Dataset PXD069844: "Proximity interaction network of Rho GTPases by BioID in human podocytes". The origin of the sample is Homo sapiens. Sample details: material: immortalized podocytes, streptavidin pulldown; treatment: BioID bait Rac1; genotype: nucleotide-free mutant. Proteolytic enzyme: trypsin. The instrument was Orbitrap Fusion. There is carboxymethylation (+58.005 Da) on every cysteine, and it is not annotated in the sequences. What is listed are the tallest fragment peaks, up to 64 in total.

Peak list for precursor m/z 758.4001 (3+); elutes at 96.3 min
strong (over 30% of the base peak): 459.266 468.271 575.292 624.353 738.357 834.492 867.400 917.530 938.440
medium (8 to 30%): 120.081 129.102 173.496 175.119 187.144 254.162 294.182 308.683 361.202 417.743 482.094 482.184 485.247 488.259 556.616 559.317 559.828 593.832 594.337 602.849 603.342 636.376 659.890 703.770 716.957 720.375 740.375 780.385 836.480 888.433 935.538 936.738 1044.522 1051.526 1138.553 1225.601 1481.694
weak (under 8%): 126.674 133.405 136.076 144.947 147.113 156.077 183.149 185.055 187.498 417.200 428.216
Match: PRPTTAPITISSLAEYSNQAR
Confidence: 99%
Formula: C98H161N29O33 | Calculated monoisotopic mass: 2272.1812 Da | Matched intensity: 64% | Backbone bonds with an ion: 14 of 20 | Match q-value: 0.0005 | Species: Homo sapiens | Order not fixed by the main ion series: P1-R2, P3-A6, N18-A20
Peak labels:
y1	175.12
y4	488.26
y5	575.29
y6	738.36
y7	867.40
y8	938.44
y9	1051.53
y10	1138.55
y11	1225.60
y13++	720.38
b2	254.16
b6	624.35
b7++	361.20
b8	834.49
b8++	417.74
b9	935.54
b9++	468.27
b9-H2O	917.53
b9-H2O++	459.27
b11-H2O++	559.32
b11-NH3++	559.83
b12-H2O++	602.85
b12-NH3++	603.34
imm(Y)	136.08